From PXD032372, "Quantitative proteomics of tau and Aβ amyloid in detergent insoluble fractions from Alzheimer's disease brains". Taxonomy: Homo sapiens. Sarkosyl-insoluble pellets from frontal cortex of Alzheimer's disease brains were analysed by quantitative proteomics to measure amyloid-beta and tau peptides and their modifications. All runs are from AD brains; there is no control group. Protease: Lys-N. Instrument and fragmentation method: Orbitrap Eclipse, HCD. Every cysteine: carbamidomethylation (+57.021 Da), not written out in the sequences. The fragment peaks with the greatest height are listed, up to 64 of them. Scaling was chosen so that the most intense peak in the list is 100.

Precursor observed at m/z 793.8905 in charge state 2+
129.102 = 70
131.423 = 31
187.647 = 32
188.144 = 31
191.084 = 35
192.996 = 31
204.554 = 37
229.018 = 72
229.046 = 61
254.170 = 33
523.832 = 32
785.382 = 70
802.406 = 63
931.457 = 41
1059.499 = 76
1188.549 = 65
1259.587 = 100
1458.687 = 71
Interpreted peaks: y_6 = 802.41; y_7 = 931.46; y_8 = 1059.50; y_9 = 1188.55; y_10 = 1259.59; y_12 = 1458.69; b_7 = 785.38
Top candidate: KAQAEQEEQERLQ (0.99)
PTMs: none
Formula: C64H107N21O26
Calculated monoisotopic mass: 1585.7696 Da
Share of listed intensity explained: 51%
Bond coverage: 6 of 12
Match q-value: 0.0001
Protein: MAP7 domain-containing protein 1 (MAP7D1, Q3KQU3)
Protein's organism: Homo sapiens
Residues whose order the peaks leave open: A2-Q3, E8-Q13